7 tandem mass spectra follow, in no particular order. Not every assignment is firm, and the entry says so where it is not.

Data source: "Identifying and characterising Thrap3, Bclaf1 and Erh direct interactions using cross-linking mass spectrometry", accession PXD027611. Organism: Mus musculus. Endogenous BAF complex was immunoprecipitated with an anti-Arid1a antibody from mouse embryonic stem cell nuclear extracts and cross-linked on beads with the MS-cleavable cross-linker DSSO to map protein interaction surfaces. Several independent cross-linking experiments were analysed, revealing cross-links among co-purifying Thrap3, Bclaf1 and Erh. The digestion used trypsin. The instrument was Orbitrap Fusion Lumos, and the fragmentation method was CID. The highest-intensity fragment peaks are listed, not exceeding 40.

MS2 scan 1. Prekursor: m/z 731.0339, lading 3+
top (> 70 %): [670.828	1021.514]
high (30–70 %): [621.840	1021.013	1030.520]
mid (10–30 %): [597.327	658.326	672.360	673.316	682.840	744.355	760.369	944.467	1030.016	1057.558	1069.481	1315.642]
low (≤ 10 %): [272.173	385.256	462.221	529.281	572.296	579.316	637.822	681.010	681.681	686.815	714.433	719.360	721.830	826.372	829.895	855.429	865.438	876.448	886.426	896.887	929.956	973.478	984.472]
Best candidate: TTQQDVASLLEEFGPIESIN
How sure: 0.90
Modified residues: none
Taxon: Mus musculus
Neutral mass: 2190.080 Da
Order not shown by the fragments: T1-V6, S8-L9, F13-G14, P15-I16, E17-N20
Annotation: 462.221 -> y4, 672.360 -> y6, 876.448 -> y8, 673.316 -> b6, 744.355 -> b7, 944.467 -> b9, 1057.558 -> b10, 1315.642 -> b12

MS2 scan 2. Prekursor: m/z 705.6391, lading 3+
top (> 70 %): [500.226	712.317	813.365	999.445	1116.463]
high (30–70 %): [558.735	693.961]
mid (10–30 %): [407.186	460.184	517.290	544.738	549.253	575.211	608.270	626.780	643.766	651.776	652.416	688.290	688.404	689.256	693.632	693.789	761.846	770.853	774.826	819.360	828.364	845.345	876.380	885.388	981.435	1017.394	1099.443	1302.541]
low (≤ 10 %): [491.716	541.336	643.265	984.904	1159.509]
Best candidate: Q[Ammonia-loss]YANDNGVDGVWTYDDATK
How sure: 0.45
Other candidates: QYAN[Ammonia-loss]DNGVDGVWTYDDATK, probability 0.20
Neutral mass: 2113.895 Da
Annotation, taking the likeliest candidate: 549.253 -> y5, 712.317 -> y6, 813.365 -> y7, 407.186 -> y7++, 999.445 -> y8, 500.226 -> y8++, 770.853 -> y14++, 828.364 -> y15++, 885.388 -> y16++, 460.184 -> b4, 575.211 -> b5, 689.256 -> b6, 845.345 -> b8, 1017.394 -> b10, 1116.463 -> b11, 1302.541 -> b12, 981.435 -> y8-H2O, 491.716 -> y8-NH3++, 626.780 -> y11-H2O++, 761.846 -> y14-H2O++, 819.360 -> y15-H2O++, 876.380 -> y16-H2O++, 1099.443 -> b11-NH3

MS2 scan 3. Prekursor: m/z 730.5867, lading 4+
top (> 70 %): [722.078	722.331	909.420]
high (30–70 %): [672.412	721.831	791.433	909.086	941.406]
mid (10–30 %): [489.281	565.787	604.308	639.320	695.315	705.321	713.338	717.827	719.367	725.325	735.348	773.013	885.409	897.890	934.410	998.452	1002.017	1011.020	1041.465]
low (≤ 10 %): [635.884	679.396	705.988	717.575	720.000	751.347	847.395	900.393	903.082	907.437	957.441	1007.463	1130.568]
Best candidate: GHADSVTGLSLSSEGSYLLSNAMDNTVR with a calcium ion in place of two protons (+37.947 Da); the site is not settled
How sure: 0.40
Neutral mass: 2918.318 Da
Annotation: 489.281 -> y4, 604.308 -> y5, 735.348 -> y6, 1007.463 -> y9, 897.890 -> y16++, 941.406 -> y17++, 1041.465 -> y19++, 725.325 -> b8, 900.393 -> b18++, 907.437 -> b10-H2O

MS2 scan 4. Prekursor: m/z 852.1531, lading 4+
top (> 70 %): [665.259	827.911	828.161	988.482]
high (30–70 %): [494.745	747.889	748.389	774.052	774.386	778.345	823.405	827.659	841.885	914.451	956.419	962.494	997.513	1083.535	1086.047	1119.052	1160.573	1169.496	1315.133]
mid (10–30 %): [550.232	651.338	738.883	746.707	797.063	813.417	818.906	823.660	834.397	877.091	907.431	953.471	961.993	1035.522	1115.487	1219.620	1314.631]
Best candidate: LTPRPSPSPMIESTPMSIAGDAT[Phospho]PLLDEMDR
How sure: 0.85
Modified residues: phosphorylation on T23
Neutral mass: 3404.583 Da
Order not shown by the fragments: L1-T14, P15-I18, G20-D21, P24-L25, E28-R31
Annotation: 550.232 -> y4, 665.259 -> y5, 778.345 -> y6, 988.482 -> y8, 494.745 -> y8++, 1169.496 -> y9, 956.419 -> y17++, 747.889 -> b14++, 961.993 -> b18++, 997.513 -> b19++, 1083.535 -> b21++, 1119.052 -> b22++, 1314.631 -> b25++, 907.431 -> y17-H3PO4++, 738.883 -> b14-H2O++, 1160.573 -> b23-H3PO4++, 827.659 -> p-H3PO4++++, 748.389 -> b14++ iso1, 827.911 -> p-H3PO4++++ iso1, 828.161 -> p-H3PO4++++ iso2, 962.494 -> b18++ iso1, 1315.133 -> b25++ iso1

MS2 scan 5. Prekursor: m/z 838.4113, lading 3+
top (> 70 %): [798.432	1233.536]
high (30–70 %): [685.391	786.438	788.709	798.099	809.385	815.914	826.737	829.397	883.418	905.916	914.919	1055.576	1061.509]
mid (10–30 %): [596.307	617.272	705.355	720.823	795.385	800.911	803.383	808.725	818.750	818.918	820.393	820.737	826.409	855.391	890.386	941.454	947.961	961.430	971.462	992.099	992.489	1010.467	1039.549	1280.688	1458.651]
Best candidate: FGAMGGGGPSAAGGGTPQPTATPTLNQL
How sure: 0.60
Neutral mass: 2512.212 Da
Annotation: 685.391 -> y6, 786.438 -> y7, 1055.576 -> y10, 1280.688 -> y12, 890.386 -> b11, 961.430 -> b12, 1233.536 -> b16, 1458.651 -> b18, 596.307 -> internal PQPTAT

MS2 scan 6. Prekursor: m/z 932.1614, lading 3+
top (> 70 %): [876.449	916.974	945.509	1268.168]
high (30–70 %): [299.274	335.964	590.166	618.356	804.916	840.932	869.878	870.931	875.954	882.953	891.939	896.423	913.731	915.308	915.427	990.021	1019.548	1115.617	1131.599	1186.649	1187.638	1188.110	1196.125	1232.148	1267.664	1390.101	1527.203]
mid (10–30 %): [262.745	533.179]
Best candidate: M[Oxidation]LQQQLSNAQLHSLAAVQQATIAASR
How sure: 0.85
Modified residues: oxidation on M1
Taxon: Mus musculus
Neutral mass: 2793.462 Da
Order not shown by the fragments: M1-L2, Q3-L14, Q18-A20, T21-I22, A23-R26
Annotation: 618.356 -> y6, 945.509 -> y9, 1115.617 -> y11, 1186.649 -> y12, 1267.664 -> y24++, 804.916 -> b14++, 875.954 -> b16++, 1196.125 -> b22++, 916.974 -> b17-NH3++, 876.449 -> b16++ iso1, 1268.168 -> y24++ iso1

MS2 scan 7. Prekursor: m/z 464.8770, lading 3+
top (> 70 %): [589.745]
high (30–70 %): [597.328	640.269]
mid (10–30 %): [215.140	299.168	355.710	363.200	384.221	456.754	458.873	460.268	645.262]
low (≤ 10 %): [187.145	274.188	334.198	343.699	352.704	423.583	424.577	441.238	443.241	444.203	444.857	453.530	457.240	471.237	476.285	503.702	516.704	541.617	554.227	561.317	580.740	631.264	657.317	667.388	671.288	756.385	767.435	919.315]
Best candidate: ITATM[Oxidation]DDMLSTR with a sodium ion in place of a proton (+21.982 Da) (unlocalised)
How sure: 0.55
Other candidates: ITATMDDM[Oxidation]LSTR and a sodium ion in place of a proton (+21.982 Da), position not fixed by the fragments, probability 0.35
Taxon: Mus musculus
Neutral mass: 1391.609 Da
Annotation, taking the likeliest candidate: 363.200 -> y3, 476.285 -> y4, 503.702 -> y8++, 554.227 -> y9++, 589.745 -> y10++, 640.269 -> y11++, 215.140 -> b2, 580.740 -> y10-H2O++, 187.145 -> a2, 458.873 -> p-H2O+++